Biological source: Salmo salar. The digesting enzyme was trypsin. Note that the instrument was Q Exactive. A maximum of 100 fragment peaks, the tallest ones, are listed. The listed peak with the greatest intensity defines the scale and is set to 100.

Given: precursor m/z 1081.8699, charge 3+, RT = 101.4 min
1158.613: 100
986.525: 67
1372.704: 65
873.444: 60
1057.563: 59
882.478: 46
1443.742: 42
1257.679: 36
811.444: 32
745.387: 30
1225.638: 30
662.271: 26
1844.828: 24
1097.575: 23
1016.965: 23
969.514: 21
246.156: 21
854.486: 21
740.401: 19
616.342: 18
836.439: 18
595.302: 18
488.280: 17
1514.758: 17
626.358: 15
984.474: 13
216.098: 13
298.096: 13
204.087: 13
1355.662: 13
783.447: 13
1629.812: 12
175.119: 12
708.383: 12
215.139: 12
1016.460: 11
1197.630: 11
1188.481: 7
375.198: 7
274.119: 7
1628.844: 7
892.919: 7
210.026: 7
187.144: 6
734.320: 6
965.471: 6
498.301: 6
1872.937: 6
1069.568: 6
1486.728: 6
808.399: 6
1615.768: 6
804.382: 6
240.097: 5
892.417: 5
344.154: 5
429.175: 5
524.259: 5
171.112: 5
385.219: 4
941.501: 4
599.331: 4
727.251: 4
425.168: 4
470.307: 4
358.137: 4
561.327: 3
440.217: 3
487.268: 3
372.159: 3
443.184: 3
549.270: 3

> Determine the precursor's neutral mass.
From (m/z − 1.00728) × 3 we get 3242.588 Da.

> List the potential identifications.
#1 LRDIQNAASQQFNENAADVTALQEQLEAR: high

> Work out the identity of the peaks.
y1 = 175.12, int SQ = 216.10, y2 = 246.16, int SQQ = 344.15, int NEN = 358.14, y3 = 375.20, b3 = 385.22, int NENA = 429.18, a4 = 470.31, y4 = 488.28, b4 = 498.30, y5 = 616.34, b5 = 626.36, b6 = 740.40, y6 = 745.39, a7 = 783.45, b14²⁺ = 808.40, b7 = 811.44, a8 = 854.49, y7 = 873.44, b8 = 882.48, b16-NH3²⁺ = 892.42, b16-NH3²⁺ 13C = 892.92, b9 = 969.51, y8 = 986.53, y9 = 1057.56, a10 = 1069.57, b10 = 1097.58, y10 = 1158.61, a11 = 1197.63, b11 = 1225.64, y11 = 1257.68, b12-NH3 = 1355.66, b12 = 1372.70, y13 = 1443.74, b13 = 1486.73, y14 = 1514.76, b14 = 1615.77, y15 = 1628.84

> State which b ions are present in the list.
b3, b4, b5, b6, b7, b8, b9, b10, b11, b12, b13 and b14.

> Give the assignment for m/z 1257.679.
The annotation at m/z 1257.679 is y11, which stands for the last 11 residues (VTALQEQLEAR), charge 1+.

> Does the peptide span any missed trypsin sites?
1 missed: after R2.